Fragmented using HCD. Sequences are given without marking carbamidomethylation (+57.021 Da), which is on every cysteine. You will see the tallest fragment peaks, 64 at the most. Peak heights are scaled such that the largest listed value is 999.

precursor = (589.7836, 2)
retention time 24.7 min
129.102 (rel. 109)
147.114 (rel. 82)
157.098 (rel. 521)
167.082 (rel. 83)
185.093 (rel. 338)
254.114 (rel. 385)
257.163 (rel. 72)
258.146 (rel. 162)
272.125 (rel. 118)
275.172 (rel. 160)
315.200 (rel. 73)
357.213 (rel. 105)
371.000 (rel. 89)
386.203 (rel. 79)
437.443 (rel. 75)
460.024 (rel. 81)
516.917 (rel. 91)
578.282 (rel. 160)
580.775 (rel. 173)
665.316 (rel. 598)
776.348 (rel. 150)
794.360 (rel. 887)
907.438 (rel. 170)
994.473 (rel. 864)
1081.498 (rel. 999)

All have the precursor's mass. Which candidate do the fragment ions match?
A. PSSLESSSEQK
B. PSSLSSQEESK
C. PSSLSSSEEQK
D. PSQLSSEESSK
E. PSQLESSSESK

It's A: PSSLESSSEQK. Matched b and y ions: 10 for A, 7 for B, 8 for C, 4 for D and 4 for E.

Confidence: firm
Peak assignments: y1-H2O = 129.102 | y1 = 147.114 | a2 = 157.098 | b2-H2O = 167.082 | b2 = 185.093 | b3-H2O = 254.114 | y2-H2O = 257.163 | y2-NH3 = 258.146 | b3 = 272.125 | y2 = 275.172 | y3-H2O = 386.203 | y5 = 578.282 | precursor-H2O^2+ = 580.775 | y6 = 665.316 | y7-H2O = 776.348 | y7 = 794.360 | y8 = 907.438 | y9 = 994.473 | y10 = 1081.498